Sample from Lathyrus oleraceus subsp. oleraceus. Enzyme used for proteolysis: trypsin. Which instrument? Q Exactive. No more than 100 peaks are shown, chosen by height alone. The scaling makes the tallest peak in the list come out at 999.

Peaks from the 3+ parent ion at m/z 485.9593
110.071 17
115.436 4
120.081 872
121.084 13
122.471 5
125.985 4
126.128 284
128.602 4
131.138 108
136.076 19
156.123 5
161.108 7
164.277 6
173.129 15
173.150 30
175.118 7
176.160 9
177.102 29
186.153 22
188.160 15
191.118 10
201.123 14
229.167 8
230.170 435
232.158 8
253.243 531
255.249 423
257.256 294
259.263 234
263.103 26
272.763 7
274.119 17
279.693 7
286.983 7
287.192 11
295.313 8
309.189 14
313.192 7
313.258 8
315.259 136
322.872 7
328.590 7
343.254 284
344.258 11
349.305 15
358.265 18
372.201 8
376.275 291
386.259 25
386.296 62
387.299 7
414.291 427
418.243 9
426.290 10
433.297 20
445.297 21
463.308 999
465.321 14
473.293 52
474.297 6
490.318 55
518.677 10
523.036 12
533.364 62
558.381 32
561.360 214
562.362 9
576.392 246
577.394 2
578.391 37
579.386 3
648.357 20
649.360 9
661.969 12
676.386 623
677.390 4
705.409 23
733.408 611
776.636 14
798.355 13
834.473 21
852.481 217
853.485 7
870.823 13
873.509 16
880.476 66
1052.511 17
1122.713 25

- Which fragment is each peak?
  120.08 is imm(F); 121.08 is imm(F) iso1; 126.13 is reporter ion; 131.14 is reporter ion; 173.13 is int. LS-CO; 201.12 is int. LS; 230.17 is whole tag; 232.16 is y_2^2+; 263.10 is int. FD; 279.69 is y_3-H2O^2+; 315.26 is a_1; 343.25 is b_1; 344.26 is b_1 iso1; 358.27 is y_1-H2O; 376.28 is y_1; 386.30 is a_2; 387.30 is a_2 iso1; 414.29 is b_2; 445.30 is y_2-H2O; 463.31 is y_2; 533.36 is a_3; 558.38 is y_3-H2O; 561.36 is b_3; 562.36 is b_3 iso1; 576.39 is y_3; 577.39 is y_3 iso1; 676.39 is b_4; 677.39 is b_4 iso1; 705.41 is a_5; 733.41 is b_5; 852.48 is a_6; 853.49 is a_6 iso1; 880.48 is b_6

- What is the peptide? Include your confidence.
  [TMT6plex]-LAFDGFLSK[TMT6plex] [99%]

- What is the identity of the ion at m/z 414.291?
  m/z 414.291: b_2, the first 2 residues (LA), charge 1+.

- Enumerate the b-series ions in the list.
  b1, b2, b3, b4, b5 and b6.

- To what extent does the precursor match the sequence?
  By calculation the m/z is 485.9586, which means an error of +1.5 ppm.